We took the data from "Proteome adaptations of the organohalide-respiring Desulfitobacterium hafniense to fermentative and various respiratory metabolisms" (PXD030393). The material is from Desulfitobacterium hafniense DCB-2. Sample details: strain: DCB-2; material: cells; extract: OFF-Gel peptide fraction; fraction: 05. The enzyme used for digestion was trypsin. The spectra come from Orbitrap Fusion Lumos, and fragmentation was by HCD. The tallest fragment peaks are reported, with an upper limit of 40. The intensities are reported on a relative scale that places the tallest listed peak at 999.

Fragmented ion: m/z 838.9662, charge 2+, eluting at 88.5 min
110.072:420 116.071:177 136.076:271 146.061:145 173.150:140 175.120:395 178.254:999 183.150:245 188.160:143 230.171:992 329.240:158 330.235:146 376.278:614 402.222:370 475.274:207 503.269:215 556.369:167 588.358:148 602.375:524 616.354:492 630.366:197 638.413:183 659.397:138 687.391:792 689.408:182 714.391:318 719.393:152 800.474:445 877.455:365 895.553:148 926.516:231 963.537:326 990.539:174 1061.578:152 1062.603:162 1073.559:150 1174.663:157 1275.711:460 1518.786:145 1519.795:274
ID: (tmt)-GDTLAIYPSGLNAR
Estimated confidence: 99%
Not ruled out: n/a
Mods: a TMT 6/10/11-plex tag on the N-terminus; Molecular formula: C71[13C]4H122N19[15N]O23; Calculated mass: 1675.9096 Da; Explained intensity: 53%; Bond coverage: 7 of 13; Protein match: Selenocysteine-specific elongation factor (Dhaf_4266, B8FUK1); Location: 209-222; Organism: Desulfitobacterium hafniense; Neutral mass: 1675.918 Da
Annotated peaks: 175.12 -> y_1 | 714.39 -> y_7 | 877.46 -> y_8 | 990.54 -> y_9 | 1061.58 -> y_10 | 1174.66 -> y_11 | 1275.71 -> y_12 | 402.22 -> b_2 | 503.27 -> b_3 | 616.35 -> b_4 | 687.39 -> b_5 | 800.47 -> b_6 | 963.54 -> b_7 | 475.27 -> a_3 | 588.36 -> a_4 | 659.40 -> a_5 | 136.08 -> imm(Y) | 230.17 -> intact tag